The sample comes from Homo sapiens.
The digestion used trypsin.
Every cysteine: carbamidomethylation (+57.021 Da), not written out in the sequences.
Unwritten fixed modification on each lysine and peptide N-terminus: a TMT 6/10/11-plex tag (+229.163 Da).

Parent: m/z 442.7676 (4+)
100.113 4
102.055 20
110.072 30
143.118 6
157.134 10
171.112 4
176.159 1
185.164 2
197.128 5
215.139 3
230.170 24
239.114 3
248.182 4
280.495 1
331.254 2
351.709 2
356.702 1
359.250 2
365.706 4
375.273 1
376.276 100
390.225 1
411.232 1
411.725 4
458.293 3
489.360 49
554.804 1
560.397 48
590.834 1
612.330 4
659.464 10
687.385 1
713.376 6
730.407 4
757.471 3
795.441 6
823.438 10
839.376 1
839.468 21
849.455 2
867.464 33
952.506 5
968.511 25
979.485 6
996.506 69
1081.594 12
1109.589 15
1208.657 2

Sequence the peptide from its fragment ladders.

The precursor has m/z 442.7676 and charge 4+, which gives a neutral mass of 1767.041 Da.

From a start of water plus a proton (19.018), the y ions read from the C-terminal end:
y1 376.276: +357.258 = K(+229.16)
y2 489.360: +113.084 = L/I
y3 560.397: +71.037 = A
y4 659.464: +99.067 = V
Step from the last y ion to MH+: 1108.58 = an unresolved gap

b ions: N-terminus first, starting mass one proton (1.007):
b? 730.407: +729.400 = an unresolved gap
b? 867.464: +137.057 = H
b? 996.506: +129.042 = E
b? 1109.589: +113.083 = L/I
b? 1208.657: +99.068 = V
Last b ion to whole peptide (MH+, less water): 541.38 = an unresolved gap

So far the sequence reads (729.400 Da)HELVALK, with masses in place of the unread parts. L = Leu or Ile.

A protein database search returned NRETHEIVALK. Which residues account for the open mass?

[+229.1629]-NRET weighs 729.397, for the gap of 729.400.
Whole peptide: calculated 1767.041 Da, measured 1767.041.

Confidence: high, 99%
Fragment annotation: 102.06: immonium E; 110.07: immonium H; 143.12: internal-VA-28; 171.11: internal-VA; 230.17: cleaved tag; 239.11: internal-TH; 356.70: b4-18^2; 359.25: y1-17; 365.71: b4^2; 376.28: y1; 489.36: y2; 560.40: y3; 612.33: b3-17; 659.46: y4; 713.38: b4-17; 730.41: b4; 839.47: a5; 849.46: b5-18; 867.46: b5; 968.51: a6; 979.49: b6-17; 996.51: b6; 1081.59: a7; 1109.59: b7; 1208.66: b8